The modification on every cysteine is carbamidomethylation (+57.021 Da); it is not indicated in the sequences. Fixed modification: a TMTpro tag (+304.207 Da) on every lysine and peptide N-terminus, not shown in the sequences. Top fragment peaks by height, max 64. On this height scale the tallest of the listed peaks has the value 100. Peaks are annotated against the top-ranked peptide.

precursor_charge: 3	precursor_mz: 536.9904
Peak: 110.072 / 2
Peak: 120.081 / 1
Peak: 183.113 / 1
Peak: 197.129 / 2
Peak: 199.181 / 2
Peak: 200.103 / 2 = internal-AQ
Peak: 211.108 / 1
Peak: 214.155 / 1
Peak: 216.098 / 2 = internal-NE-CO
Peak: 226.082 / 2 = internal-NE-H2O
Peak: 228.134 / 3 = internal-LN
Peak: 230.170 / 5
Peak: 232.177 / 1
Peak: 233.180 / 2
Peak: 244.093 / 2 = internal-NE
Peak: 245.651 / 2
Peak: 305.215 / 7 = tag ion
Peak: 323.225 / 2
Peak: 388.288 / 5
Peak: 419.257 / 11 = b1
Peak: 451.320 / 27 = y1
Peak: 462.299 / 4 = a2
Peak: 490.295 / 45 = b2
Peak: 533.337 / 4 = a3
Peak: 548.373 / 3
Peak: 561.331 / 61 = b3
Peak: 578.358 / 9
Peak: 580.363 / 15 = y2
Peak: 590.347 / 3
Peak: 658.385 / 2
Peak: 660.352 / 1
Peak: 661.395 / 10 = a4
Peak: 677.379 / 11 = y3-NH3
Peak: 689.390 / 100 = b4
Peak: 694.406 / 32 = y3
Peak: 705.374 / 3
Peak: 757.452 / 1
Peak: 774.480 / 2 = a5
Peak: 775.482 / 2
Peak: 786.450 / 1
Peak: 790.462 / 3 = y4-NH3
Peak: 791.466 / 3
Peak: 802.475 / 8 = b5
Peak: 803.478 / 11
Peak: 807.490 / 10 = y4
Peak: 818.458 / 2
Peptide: NAAQILNEK (0.99)
Modified residues: only the fixed ones; Molecular formula: C58[13C]14H123N15[15N]4O21; Calculated monoisotopic mass: 1607.9492 Da; Mass error: +0.1 ppm; Intensity explained: 84%; Cleavages seen: 8 of 8; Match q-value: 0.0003; Order not shown by the fragments: none

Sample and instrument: The sample derives from Python bivittatus. Recorded for this sample: material: heart ventricle tissue; mixed: pooled feeding timepoints (TMT multiplex). Cleavage enzyme: trypsin. Run on Q Exactive HF-X. Multiply charged fragments may be listed at their singly charged m/z, since the data were charge-deconvoluted.